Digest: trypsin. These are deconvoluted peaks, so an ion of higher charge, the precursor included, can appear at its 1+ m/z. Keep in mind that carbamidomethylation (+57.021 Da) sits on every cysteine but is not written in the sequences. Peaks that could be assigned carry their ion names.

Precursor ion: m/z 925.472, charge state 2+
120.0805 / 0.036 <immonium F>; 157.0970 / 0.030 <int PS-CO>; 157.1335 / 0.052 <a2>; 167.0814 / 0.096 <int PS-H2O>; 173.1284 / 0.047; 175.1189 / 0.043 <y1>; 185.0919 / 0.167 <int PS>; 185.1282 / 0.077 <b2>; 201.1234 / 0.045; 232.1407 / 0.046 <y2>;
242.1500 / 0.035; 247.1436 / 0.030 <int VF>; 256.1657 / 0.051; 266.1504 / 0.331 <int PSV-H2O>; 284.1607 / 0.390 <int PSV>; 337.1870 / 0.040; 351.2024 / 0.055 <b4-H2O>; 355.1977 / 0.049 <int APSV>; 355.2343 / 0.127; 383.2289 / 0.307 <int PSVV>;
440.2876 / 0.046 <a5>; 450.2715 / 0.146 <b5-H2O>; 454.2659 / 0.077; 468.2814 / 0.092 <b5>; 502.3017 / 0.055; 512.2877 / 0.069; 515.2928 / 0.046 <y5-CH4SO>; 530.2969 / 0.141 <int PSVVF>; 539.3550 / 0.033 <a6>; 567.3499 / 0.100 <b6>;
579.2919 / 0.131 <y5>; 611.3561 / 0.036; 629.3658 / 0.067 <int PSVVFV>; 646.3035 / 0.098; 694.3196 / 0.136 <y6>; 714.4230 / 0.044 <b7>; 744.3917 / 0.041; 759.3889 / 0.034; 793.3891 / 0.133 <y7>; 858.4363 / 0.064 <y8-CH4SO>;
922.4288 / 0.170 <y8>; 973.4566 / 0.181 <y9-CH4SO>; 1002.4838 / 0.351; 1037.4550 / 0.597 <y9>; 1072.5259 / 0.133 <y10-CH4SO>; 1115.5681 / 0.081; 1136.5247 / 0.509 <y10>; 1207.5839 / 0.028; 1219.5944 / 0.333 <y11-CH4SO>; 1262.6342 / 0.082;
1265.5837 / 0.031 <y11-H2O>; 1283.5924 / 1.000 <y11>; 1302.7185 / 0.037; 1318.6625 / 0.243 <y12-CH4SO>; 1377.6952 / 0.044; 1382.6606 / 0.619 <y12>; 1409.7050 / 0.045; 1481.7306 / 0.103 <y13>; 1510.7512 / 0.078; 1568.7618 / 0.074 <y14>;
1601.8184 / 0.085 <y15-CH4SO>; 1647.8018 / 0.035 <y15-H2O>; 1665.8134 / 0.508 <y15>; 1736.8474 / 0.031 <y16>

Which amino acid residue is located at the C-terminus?
Arginine, R.

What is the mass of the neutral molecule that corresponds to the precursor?
With 1.00728 as the proton mass, (m/z − 1.00728) × 2 = 1848.929 Da.

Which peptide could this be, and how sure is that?
IAPSVVFVDEVDSM[Oxidation]LGR (prob. 99%)

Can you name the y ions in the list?
y1, y2, y5, y6, y7, y8, y9, y10, y11, y12, y13, y14, y15 and y16.

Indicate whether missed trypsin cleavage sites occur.
Count: 0.